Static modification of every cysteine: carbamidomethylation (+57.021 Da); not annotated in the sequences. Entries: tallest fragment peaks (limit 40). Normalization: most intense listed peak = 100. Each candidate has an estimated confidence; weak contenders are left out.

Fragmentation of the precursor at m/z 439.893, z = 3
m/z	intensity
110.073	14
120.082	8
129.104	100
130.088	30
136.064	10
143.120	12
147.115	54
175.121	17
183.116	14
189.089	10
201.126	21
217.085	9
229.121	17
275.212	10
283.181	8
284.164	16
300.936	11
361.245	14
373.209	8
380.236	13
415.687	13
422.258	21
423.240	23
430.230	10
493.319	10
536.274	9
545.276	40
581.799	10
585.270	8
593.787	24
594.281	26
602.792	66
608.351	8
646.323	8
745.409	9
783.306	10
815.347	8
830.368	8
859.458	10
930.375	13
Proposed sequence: IDTENHDAFKK
Confidence: secure
Modified residues: none; Molecular formula: C57H88N16O20; Monoisotopic mass: 1316.6361 Da; Share of listed intensity explained: 68%; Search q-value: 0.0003; Protein's organism: Carnobacterium divergens; Order not shown by the fragments: T3-E4, A8-F9
Annotated peaks: 110.07: immonium H, 120.08: immonium F, 129.10: y1-H2O, 130.09: y1-NH3, 147.12: y1, 189.09: int(DT-CO), 201.13: a2, 217.09: int(DT), 229.12: b2, 275.21: y2, 373.21: y6(2+), 430.23: y7(2+), 493.32: y4, 536.27: y9-H2O(2+), 545.28: y9(2+), 593.79: y10-H2O(2+), 594.28: y10-NH3(2+), 602.79: y10(2+), 608.35: y5, 745.41: y6, 859.46: y7

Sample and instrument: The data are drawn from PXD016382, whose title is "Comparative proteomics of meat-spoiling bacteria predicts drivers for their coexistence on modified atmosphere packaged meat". Recorded for this sample: material: bacterial cells; medium: meat simulation medium; time: exponential growth phase. The digest was prepared with trypsin. MS instrument: Q Exactive HF-X | fragmentation: HCD.